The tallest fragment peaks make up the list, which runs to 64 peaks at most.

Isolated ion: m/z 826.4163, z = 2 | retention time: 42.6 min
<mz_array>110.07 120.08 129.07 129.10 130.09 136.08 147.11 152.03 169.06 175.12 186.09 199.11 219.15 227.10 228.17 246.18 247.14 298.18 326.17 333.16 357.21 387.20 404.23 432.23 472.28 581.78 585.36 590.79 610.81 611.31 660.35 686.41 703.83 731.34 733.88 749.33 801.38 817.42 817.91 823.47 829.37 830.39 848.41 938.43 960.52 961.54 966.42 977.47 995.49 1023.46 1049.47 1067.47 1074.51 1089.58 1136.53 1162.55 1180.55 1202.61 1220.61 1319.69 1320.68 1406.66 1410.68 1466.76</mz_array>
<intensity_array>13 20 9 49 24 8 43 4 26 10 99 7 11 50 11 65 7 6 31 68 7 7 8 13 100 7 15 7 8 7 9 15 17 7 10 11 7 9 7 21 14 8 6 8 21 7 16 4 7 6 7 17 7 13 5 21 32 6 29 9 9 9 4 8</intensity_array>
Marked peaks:
mz,ion
147.11,y1 +K
246.18,y2 +V
472.28,y4 +PE
585.36,y5 +L
686.41,y6 +T
823.47,y7 +H
960.52,y8 +H
1089.58,y9 +E
1220.61,y10 +M
610.81,y10(2+)
1319.69,y11 +V
660.35,y11(2+)
1466.76,y12 +F
733.88,y12(2+)
186.09,b2 +GQ
333.16,b3 +F
432.23,b4 +V
829.37,b7 +MEH
966.42,b8 +H
1067.47,b9 +T
1180.55,b10 +L
590.79,b10(2+)
1406.66,b12 +PE
703.83,b12(2+)
129.10,y1-H2O
130.09,y1-NH3
228.17,y2-H2O
357.21,y3-H2O
1202.61,y10-H2O
169.06,b2-NH3
1049.47,b9-H2O
1162.55,b10-H2O
581.78,b10-H2O(2+)
404.23,a4
801.38,a7
938.43,a8
817.42,parent-H2O(2+)
817.91,parent-NH3(2+)
199.11,int PE-CO
219.15,int FV-CO
227.10,int PE
247.14,int FV
326.17,int PEV
110.07,immonium H
120.08,immonium F
Proposed peptide: GQFVMEHHTLPEVK
Probability: 0.99
Calculated mass: 1650.8188 Da
Share of listed intensity explained: 88%
Bonds covered: 11 of 13
Protein's organism: Homo sapiens

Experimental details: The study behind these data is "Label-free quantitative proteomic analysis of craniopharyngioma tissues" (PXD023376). Species of origin: Homo sapiens. Sample details: material: tumor tissue; clinical group: adamantinomatous craniopharyngioma. Proteolysis: trypsin. Measured on Q Exactive Plus (HCD).